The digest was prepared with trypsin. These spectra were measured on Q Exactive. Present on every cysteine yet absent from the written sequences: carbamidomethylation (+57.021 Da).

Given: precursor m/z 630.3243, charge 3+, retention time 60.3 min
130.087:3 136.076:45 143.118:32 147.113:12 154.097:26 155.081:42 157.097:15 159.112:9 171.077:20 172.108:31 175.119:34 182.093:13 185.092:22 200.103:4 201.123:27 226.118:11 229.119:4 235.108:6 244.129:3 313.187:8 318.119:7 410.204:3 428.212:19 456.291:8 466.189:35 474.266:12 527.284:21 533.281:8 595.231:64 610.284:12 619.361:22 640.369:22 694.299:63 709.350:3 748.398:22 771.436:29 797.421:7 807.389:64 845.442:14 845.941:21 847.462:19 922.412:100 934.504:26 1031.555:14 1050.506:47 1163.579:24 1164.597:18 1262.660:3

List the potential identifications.
QAPSKDVLKDLVEMCR (0.99)

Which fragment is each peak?
- 175.119: y1 +R
- 466.189: y3 +MC
- 595.231: y4 +E
- 694.299: y5 +V
- 807.389: y6 +L
- 922.412: y7 +D
- 1050.506: y8 +K
- 1163.579: y9 +L
- 1262.660: y10 +V
- 845.442: y14^2
- 200.103: b2 +QA
- 318.119: y2-NH3
- 182.093: b2-H2O
- 610.284: b6-NH3
- 709.350: b7-NH3
- 533.281: b10-NH3^2
- 172.108: a2
- 157.097: int. PS-CO
- 185.092: int. PS
- 201.123: int. DL-CO
- 229.119: int. DL
- 244.129: int. KD
- 313.187: int. PSK
- 428.212: int. PSKD
- 527.284: int. PSKDV
- 640.369: int. PSKDVL
- 845.941: y14^2+i

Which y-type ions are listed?
y1, y3, y4, y5, y6, y7, y8, y9, y10 and y14.

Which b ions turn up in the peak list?
b2.